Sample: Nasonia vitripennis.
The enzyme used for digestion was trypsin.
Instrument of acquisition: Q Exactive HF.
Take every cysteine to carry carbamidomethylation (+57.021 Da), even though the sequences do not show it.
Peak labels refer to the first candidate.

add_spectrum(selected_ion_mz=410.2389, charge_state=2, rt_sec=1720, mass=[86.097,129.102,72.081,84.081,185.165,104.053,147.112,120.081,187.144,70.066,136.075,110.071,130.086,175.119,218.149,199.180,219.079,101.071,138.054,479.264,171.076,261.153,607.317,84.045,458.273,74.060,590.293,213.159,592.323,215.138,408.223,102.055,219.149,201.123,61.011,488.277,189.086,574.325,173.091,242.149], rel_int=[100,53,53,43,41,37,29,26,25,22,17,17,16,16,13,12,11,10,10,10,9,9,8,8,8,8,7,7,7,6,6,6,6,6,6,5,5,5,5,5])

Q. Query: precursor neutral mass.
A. 818.463 Da. Working: subtract the proton mass 1.00728 from the m/z, then multiply by 2.

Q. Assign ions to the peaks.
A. 147.112 -> y(1) +K, 261.153 -> y(2) +N, 408.223 -> y(3) +F, 479.264 -> y(4) +A, 607.317 -> y(5) +Q, 213.159 -> b(2) +VL, 129.102 -> y(1)-H2O, 130.086 -> y(1)-NH3, 590.293 -> y(5)-NH3, 185.165 -> a(2), 242.149 -> int. LQ, 72.081 -> imm V, 84.045 -> imm Q-NH3, 84.081 -> imm K-NH3, 86.097 -> imm L/I, 101.071 -> imm Q, 120.081 -> imm F

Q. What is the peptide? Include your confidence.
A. VLQAFNK
How sure: 95%
Not ruled out: IVQNFAK 5%
The fragments do not clearly separate these candidates.

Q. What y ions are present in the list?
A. y1, y2, y3, y4 and y5.

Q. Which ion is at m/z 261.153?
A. The signal at m/z 261.153 is annotated y(2): the last 2 residues (NK), charge 1+.

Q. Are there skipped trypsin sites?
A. The peptide contains none.

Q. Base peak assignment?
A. The peak at m/z 86.097 belongs to imm L/I, i.e. the immonium ion of leucine or isoleucine.